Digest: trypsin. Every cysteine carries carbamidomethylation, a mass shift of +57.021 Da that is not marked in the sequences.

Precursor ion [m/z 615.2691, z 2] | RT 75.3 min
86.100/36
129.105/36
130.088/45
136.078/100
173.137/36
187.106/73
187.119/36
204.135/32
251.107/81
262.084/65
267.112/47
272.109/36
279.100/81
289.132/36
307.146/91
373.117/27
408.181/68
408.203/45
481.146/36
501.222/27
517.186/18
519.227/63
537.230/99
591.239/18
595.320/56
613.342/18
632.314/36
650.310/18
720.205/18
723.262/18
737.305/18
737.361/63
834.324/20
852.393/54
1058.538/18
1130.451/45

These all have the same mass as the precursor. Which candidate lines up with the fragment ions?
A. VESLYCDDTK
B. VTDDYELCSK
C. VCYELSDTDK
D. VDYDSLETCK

D = VDYDSLETCK. b and y ions with a match: 2 for A, 1 for B, 1 for C and 6 for D.

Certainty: 0.99
Fragment matches: 136.078: imm(Y); 537.230: y4; 307.146: y2; 279.100: int(DY); 187.106: a2; 262.084: int(TC); 519.227: y4-18; 737.361: y6; 852.393: y7; 1130.451: y9; 130.088: y1-17; 289.132: y2-18; 632.314: y5-18; 650.310: y5